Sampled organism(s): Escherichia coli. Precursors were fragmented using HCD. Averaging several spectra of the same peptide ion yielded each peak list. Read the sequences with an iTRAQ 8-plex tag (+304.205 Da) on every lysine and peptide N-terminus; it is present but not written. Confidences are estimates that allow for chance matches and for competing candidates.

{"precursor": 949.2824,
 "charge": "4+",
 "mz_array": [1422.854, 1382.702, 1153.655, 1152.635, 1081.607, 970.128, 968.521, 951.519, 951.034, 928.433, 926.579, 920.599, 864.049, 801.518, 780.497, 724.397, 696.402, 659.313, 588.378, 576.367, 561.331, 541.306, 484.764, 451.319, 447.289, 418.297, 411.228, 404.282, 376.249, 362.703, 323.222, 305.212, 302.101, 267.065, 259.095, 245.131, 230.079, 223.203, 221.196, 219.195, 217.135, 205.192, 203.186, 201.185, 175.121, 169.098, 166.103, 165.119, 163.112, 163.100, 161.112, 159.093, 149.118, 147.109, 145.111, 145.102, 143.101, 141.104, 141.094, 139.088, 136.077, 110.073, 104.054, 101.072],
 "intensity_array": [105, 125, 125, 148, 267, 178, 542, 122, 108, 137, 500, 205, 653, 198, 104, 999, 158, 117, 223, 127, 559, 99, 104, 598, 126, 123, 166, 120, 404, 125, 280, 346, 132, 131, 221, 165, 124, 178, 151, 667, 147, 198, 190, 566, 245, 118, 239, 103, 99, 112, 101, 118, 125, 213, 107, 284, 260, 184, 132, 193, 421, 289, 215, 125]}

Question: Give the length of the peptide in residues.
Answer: Residue count: 26.

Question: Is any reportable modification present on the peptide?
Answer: No, none to report.

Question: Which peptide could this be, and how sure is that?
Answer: AANYPFIADDMDNLVLPASLKPLQHK 0.99

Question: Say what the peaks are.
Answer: 724.40 -> b4, 864.05 -> y10²⁺, 451.32 -> y1, 561.33 -> b3, 968.52 -> b6, 926.58 -> y5, 136.08 -> imm Y, 376.25 -> b1, 305.21 -> intact tag, 110.07 -> imm H, 1081.61 -> b7, 588.38 -> y2, 104.05 -> imm M, 920.60 -> y11²⁺, 801.52 -> int(PASLK), 141.10 -> int(PA-CO), 970.13 -> y12²⁺, 245.13 -> int(PF), 696.40 -> a4, 1152.64 -> b8, 217.14 -> int(PF-CO), 302.10 -> int(ADD), 576.37 -> y10³⁺, 447.29 -> b2, 1382.70 -> b10, 1153.66 -> b8 iso1, 101.07 -> imm Q, 230.08 -> int(DN), 169.10 -> int(PA), 659.31 -> int(PFIADD)

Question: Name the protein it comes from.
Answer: Phosphoenolpyruvate synthase regulatory protein (ppsR, P0A8A4), residues 178 to 203.